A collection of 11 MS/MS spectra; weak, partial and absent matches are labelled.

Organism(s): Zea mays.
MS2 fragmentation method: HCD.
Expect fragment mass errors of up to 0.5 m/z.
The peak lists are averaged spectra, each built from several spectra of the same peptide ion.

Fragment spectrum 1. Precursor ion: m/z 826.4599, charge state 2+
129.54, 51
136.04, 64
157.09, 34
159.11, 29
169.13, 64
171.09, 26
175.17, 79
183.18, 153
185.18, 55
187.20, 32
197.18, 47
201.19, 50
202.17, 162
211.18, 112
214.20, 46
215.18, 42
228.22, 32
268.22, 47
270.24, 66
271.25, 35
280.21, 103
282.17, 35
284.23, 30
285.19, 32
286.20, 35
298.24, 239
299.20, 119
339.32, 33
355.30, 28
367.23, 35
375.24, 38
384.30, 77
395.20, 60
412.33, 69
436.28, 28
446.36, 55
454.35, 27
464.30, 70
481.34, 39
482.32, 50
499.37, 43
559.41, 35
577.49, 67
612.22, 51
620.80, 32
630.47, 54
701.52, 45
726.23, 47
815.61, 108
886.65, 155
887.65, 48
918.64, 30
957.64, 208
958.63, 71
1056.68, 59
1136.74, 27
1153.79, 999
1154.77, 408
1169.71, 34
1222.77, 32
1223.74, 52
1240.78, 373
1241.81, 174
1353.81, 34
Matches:
1) SNPLSPVAANAALASIR [0.99]
Mods: none
Identified fragments: y1 175.17; y3 375.24; y4 446.36; y5 559.41; y6 630.47; y7 701.52; y8 815.61; y9 886.65; y10 957.64; y11 1056.68; y12 1153.79; y12(2+) 577.49; y13 1240.78; y14 1353.81; b2 202.17; b3 299.20; b4 412.33; b5 499.37; y2-18 270.24; y12-17 1136.74; y13-18 1222.77; y13-17 1223.74; b2-17 185.18; b3-17 282.17; b4-17 395.20; b5-18 481.34; b5-17 482.32; a4 384.30; y9 13C 887.65; y10 13C 958.63; y12 13C 1154.77; y13 13C 1241.81

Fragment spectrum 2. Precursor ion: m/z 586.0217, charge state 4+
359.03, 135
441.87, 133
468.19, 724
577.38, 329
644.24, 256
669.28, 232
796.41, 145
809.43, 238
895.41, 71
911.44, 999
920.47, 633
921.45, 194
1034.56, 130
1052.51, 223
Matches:
1) SKEGEINDEGTEGDANVQGVHR [0.60]
2) other [0.40]
Identified fragments: y4 468.19; y7 809.43; y10 1052.51; b6 644.24; y10-18 1034.56

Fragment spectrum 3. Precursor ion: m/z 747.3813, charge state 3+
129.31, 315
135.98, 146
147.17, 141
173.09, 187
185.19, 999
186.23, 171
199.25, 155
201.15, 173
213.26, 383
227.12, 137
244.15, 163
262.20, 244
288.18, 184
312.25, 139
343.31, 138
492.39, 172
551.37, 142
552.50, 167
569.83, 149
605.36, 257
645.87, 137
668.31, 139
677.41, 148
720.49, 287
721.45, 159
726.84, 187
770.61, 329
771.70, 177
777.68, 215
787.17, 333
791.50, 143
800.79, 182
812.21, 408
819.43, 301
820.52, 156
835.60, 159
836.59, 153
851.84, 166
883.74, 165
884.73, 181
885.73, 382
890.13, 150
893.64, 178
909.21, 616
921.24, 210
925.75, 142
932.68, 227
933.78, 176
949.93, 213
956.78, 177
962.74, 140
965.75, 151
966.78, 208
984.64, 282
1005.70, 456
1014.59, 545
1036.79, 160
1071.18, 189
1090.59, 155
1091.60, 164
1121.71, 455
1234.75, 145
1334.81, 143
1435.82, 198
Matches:
1) VIEINVHTDQ[Deamidated]SALVDLTEDK [0.95]
Mods: deamidation on Q10
Identified fragments: y1 147.17; y2 262.20; y4 492.39; y5 605.36; y6 720.49; y7 819.43; y8 932.68; y10 1090.59; y12 1334.81; y13 1435.82; y14(2+) 787.17; y16(2+) 893.64; y17(2+) 949.93; y18(2+) 1014.59; y19(2+) 1071.18; b2 213.26; b17(2+) 925.75; y1-18 129.31; y2-18 244.15; y16-18(2+) 884.73; y18-18(2+) 1005.70; b5-18 551.37; b12-18(2+) 645.87; a2 185.19; b6 or y12(2+) 668.31; y6 13C 721.45; y7 13C 820.52

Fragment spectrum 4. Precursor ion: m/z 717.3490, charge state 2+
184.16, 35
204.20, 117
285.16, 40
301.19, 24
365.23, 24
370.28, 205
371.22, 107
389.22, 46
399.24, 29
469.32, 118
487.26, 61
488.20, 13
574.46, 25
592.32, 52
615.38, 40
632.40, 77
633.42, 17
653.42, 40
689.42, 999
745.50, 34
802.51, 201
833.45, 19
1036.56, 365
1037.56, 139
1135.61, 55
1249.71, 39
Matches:
1) SPNVAYIPSGEN[Deamidated]GK [0.99]
Mods: deamidation on N12
Identified fragments: y2 204.20; y6 592.32; y7 689.42; y8 802.51; y10 1036.56; y11 1135.61; y12 1249.71; b5 469.32; b6 632.40; b7 745.50; y3-18 301.19; y5-18 487.26; y6-18 574.46; b6-17 615.38; a4 370.28; b6 13C 633.42; y10 13C 1037.56

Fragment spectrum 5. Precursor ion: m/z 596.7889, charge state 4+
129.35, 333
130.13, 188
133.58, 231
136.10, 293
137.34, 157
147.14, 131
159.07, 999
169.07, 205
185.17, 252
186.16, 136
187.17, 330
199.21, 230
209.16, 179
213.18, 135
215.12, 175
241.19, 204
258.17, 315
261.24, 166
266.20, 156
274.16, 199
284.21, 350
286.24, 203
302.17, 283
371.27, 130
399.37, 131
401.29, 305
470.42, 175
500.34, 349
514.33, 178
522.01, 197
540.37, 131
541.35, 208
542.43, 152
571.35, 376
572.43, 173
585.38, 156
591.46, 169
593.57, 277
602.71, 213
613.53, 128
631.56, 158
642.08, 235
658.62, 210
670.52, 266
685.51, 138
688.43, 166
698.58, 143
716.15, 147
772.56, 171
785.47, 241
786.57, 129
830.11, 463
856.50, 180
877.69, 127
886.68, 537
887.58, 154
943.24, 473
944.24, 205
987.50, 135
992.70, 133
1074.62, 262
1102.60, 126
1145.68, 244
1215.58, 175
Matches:
1) VDWVLLDNFHASMADVASEHK [0.99]
Mods: none
Identified fragments: y1 147.14; y2 284.21; y5 571.35; y5(2+) 286.24; y6 670.52; y7 785.47; y8 856.50; y9 987.50; y10 1074.62; y11 1145.68; y12(2+) 642.08; y14(2+) 772.56; y15(2+) 830.11; y16(2+) 886.68; y18(2+) 992.70; b2 215.12; b3 401.29; b5 613.53; b9 1102.60; y2-18 266.20; a2 187.17; y4 or b4 500.34; y17(2+) or b17(2+) 943.24; immonium W 159.07; y5 13C 572.43; y7 13C 786.57

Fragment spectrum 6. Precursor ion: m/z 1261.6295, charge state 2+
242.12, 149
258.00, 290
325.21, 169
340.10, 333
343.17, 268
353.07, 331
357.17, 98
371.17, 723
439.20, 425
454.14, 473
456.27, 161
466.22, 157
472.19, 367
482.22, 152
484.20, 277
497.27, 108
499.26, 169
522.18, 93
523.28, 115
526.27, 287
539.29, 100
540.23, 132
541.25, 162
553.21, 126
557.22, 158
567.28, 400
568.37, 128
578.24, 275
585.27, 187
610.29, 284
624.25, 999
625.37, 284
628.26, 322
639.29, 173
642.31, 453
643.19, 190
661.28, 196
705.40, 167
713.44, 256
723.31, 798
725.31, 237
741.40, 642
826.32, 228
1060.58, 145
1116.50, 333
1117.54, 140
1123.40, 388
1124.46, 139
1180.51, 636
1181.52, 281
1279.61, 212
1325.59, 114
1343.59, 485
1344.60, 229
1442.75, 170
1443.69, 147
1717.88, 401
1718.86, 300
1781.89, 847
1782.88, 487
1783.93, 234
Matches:
1) TLGAELGVPIEVYGPEATM[Oxidation]TGIC[Carbamidomethyl]K [0.99]
Mods: oxidation on M19 and carbamidomethylation on C23
Identified fragments: y5 578.24; y6 725.31; y7 826.32; y10 1123.40; y11 1180.51; y12 1343.59; y13 1442.75; y16 1781.89; b4 343.17; b5 472.19; b6 585.27; b7 642.31; b8 741.40; y12-18 1325.59; b4-18 325.21; b5-18 454.14; b6-18 567.28; b7-18 624.25; b8-18 723.31; a6 557.22; a8 713.44; b6-18 13C 568.37; b7-18 13C 625.37; b7 13C 643.19; y10 13C 1124.46; y11 13C 1181.52; y12 13C 1344.60; y13 13C 1443.69; y16 13C 1782.88

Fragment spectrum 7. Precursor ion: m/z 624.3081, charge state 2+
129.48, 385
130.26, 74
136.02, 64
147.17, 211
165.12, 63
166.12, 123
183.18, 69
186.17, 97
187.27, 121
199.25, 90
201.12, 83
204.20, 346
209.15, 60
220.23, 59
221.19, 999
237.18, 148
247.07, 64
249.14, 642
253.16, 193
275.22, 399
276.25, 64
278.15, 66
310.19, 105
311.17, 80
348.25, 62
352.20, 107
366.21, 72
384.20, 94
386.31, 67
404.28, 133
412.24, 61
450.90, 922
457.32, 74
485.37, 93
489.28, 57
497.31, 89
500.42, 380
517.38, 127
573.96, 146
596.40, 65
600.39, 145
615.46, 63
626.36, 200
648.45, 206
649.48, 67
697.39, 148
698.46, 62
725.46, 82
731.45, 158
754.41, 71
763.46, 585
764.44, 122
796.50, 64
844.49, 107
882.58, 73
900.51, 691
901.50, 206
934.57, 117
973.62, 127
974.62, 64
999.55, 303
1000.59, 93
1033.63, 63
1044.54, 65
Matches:
1) TFVHDMLEAGK [0.99]
Mods: none
Identified fragments: y1 147.17; y2 204.20; y3 275.22; y4 404.28; y5 517.38; y6 648.45; y7 763.46; y8 900.51; y8(2+) 450.90; y9 999.55; y9(2+) 500.42; y10(2+) 573.96; b2 249.14; b3 348.25; b4 485.37; b5 600.39; b6 731.45; b6(2+) 366.21; b7 844.49; b8 973.62; b9 1044.54; y2-18 186.17; y2-17 187.27; y4-18 386.31; y8-18 882.58; a2 221.19; a4 457.32; precursor-18(2+) 615.46; y6 13C 649.48; y7 13C 764.44; y8 13C 901.50; b8 13C 974.62; y9 13C 1000.59

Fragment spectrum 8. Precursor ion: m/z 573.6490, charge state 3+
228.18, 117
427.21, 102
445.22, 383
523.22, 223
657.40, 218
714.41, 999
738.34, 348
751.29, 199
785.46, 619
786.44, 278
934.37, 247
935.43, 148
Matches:
1) VKYDDELAAGLVNAIK [0.90]
Mods: none
Identified fragments: y4 445.22; y6 657.40; y7 714.41; y8 785.46; b2 228.18; b8 934.37; y4-18 427.21; b10-17(2+) or b10-18(2+) 523.22; y8 13C 786.44; b8 13C 935.43

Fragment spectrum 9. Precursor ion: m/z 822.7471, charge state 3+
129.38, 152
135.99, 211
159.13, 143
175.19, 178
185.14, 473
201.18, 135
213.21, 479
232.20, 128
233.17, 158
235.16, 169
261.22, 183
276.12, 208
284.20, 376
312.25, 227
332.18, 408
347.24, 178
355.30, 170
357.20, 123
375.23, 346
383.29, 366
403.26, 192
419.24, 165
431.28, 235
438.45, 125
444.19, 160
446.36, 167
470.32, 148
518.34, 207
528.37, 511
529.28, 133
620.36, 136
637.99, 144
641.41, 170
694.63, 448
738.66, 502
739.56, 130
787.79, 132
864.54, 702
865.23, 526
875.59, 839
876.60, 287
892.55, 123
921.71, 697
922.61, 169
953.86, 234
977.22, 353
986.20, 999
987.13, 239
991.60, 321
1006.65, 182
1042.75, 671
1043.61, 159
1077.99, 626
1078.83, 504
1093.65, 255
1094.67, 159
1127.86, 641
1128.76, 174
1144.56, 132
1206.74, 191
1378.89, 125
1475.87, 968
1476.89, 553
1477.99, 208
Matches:
1) VN[Deamidated]C[Carbamidomethyl]VSPYAVPTALSMPHLPQGAR [0.99]
Mods: deamidation on N2 and carbamidomethylation on C3
Identified fragments: y1 175.19; y4 431.28; y5 528.37; y6 641.41; y8 875.59; y8(2+) 438.45; y9 1006.65; y10 1093.65; y11 1206.74; y11(3+) 403.26; y13 1378.89; y14 1475.87; y14(2+) 738.66; y18(2+) 953.86; b3 375.23; b8 892.55; b9 991.60; b3-18 357.20; a3 347.24; y5 13C 529.28; y8 13C 876.60; y10 13C 1094.67; y14 13C 1476.89

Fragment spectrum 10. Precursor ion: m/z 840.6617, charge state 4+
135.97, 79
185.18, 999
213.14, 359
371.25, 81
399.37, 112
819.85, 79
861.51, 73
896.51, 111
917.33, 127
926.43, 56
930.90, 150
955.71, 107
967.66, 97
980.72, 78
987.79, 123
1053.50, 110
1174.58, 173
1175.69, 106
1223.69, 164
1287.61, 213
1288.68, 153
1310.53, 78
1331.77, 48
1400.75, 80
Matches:
1) VIIGDIMIDHSGPMLETHLLMDIGM[Oxidation]MTMTK [0.20]
2) VIIGDIMIDHSGPMLETHLLMDIGMMTM[Oxidation]TK [0.15]
3) VIIGDIMIDHSGPMLETHLLMDIGMM[Oxidation]TMTK [0.15]
4) VIIGDIMIDHSGPMLETHLLM[Oxidation]DIGMMTMTK [0.05]
5) other [0.45]
The peaks do not settle the modification site.
Identified fragments (first sequence): y10 1174.58; y11 1287.61; y12 1400.75; y14(2+) 819.85; b2 213.14; b16(2+) 861.51; b18(2+) 980.72; b13-17 1331.77; a2 185.18; a12 1223.69; y24(3+) or b25(3+) 917.33; y10 13C 1175.69; y11 13C 1288.68

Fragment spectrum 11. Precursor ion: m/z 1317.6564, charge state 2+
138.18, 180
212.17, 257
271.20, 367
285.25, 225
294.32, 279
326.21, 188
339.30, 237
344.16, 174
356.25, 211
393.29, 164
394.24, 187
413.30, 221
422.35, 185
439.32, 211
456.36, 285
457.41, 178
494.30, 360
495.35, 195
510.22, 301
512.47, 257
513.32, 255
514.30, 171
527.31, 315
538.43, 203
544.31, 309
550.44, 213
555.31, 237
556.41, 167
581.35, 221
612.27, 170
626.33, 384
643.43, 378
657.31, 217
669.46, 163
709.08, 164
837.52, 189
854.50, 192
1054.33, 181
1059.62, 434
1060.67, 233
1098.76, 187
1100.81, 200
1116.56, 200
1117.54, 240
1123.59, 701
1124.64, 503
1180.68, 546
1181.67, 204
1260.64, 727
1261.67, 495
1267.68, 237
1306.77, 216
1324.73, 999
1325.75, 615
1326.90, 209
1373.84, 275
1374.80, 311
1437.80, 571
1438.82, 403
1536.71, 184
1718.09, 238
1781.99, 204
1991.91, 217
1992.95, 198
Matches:
1) VNGLQMPNPFVIGSGPPGTNYTVM[Oxidation]K [0.99]
Mods: oxidation on M24
Identified fragments: y2 294.32; y3 393.29; y4 494.30; y5 657.31; y10 1123.59; y11 1180.68; y12 1267.68; y13 1324.73; y14 1437.80; b3 271.20; b5 512.47; b6 643.43; b8 854.50; b10 1098.76; y13-18 1306.77; b6-17 626.33; b8-17 837.52; a4 356.25; y10 13C 1124.64; y11 13C 1181.67; y13 13C 1325.75; y14 13C 1438.82